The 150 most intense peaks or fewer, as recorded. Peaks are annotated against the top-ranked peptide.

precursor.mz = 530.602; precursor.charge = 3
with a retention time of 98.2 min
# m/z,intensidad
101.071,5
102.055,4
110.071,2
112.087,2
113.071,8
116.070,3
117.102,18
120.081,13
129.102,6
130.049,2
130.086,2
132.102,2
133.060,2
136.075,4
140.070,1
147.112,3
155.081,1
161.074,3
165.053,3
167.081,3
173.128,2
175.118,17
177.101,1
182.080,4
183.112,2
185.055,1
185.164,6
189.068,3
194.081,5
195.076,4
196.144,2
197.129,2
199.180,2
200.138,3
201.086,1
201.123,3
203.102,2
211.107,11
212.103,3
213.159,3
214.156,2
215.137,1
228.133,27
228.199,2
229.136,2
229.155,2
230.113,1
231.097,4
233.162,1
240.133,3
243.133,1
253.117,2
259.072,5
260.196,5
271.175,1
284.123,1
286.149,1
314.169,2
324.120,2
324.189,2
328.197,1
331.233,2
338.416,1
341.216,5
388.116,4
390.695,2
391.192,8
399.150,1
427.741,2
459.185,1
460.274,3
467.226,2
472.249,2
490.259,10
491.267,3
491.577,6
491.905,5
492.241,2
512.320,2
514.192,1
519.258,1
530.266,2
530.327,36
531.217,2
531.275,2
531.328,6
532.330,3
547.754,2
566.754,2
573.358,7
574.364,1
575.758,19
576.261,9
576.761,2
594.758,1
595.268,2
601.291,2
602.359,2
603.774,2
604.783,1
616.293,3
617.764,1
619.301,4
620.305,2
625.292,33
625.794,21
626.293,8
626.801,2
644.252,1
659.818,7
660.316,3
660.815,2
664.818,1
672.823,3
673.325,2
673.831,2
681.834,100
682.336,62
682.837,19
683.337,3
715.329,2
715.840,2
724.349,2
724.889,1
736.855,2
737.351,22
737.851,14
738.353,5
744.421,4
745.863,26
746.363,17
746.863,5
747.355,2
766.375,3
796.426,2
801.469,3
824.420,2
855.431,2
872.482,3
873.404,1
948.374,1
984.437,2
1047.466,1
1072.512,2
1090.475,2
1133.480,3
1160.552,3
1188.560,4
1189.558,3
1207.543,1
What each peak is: none made
Shortlist: unknown

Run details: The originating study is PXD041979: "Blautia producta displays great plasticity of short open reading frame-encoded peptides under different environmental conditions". Origin (species): Blautia producta ATCC 27340 = DSM 2950. Recorded for this sample: strain: DSM 2950; genome: CP039126; material: cells; time: exponential phase; medium: YCFA; extract: low-molecular-weight fraction, basic depletion (ACN/TEAB). The enzyme used for digestion was trypsin. The experiment used HCD for fragmentation.